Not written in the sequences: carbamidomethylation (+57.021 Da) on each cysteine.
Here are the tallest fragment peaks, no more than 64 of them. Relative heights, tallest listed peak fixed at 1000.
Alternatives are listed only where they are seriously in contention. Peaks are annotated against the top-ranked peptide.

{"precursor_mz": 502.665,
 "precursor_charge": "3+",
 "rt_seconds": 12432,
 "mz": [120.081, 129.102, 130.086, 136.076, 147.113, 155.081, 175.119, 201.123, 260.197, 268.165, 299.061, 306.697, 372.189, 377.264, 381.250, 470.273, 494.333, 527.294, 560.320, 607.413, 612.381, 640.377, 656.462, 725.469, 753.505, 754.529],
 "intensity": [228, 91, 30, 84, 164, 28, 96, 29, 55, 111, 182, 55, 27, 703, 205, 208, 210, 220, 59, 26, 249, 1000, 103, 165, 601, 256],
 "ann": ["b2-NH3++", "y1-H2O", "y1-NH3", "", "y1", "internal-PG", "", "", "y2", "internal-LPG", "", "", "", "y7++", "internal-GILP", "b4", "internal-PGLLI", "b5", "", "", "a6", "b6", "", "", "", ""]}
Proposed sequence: VRVN[+0.9840]GILPGLLILK (95%)
Mods: deamidation on N4; Calculated monoisotopic mass: 1504.9705 Da; Intensity explained: 68%; Cleavages seen: 6 of 13; Protein: Dihydromonapterin reductase (folM, Q88E36); Measured neutral mass: 1504.973 Da; Order not fixed by the main ion series: V1-N4, P8-I12

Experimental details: The sample is from Pseudomonas putida KT2440. Sample details: strain: PaW85 (KT2440 isogenic); material: whole cells; genotype: wild type; medium: M9 glucose + casamino acids; time: mid-log phase. The protease here was trypsin. The mass spectrometer was LTQ Orbitrap XL.